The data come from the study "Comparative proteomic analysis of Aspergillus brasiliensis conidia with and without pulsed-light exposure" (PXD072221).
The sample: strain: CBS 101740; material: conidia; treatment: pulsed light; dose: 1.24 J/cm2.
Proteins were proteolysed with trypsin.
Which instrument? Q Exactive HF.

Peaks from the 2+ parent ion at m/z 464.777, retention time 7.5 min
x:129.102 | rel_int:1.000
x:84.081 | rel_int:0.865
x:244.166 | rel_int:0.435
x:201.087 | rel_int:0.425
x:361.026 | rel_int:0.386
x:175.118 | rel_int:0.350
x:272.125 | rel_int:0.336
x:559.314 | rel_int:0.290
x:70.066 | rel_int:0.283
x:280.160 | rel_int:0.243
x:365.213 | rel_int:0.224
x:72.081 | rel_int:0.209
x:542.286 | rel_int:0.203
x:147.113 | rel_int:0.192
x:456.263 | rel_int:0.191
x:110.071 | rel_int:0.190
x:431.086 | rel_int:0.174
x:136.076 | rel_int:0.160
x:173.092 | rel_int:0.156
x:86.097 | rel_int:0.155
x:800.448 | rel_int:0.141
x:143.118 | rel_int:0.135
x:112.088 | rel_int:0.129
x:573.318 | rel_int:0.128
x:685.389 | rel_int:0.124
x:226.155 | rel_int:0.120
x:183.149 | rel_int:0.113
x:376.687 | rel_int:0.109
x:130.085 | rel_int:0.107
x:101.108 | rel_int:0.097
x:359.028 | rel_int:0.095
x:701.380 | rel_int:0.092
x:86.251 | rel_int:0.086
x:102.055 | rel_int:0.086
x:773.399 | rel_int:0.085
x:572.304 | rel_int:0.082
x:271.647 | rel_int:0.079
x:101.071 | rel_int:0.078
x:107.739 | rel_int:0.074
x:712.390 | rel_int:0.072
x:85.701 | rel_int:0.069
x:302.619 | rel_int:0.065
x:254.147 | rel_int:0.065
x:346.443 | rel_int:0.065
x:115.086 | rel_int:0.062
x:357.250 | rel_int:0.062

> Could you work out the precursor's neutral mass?
927.539 Da, calculated as (m/z − 1.00728) × 2.

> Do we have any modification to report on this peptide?
No.

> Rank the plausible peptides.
{"KVQSELPK": "99%"}

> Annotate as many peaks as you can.
y1-H2O+ = 129.102, imm(K-NH3) = 84.081, y2+ = 244.166, imm(P) = 70.066, imm(V) = 72.081, y1+ = 147.113, parent-NH3++ = 456.263, imm(L/I) = 86.097, y7+ = 800.448, y5+ = 573.318, b6+ = 685.389, y2-H2O+ = 226.155, y1-NH3+ = 130.085, a1+ = 101.108, y6+ = 701.380, imm(E) = 102.055, b5+ = 572.304, imm(Q) = 101.071, y3+ = 357.250

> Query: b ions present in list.
b5 and b6.

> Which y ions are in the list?
y1, y2, y3, y5, y6 and y7.

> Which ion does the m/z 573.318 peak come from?
m/z 573.318 corresponds to y5+, i.e. the last 5 residues (SELPK), charge 1+.

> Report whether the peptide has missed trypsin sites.
1 (after K1).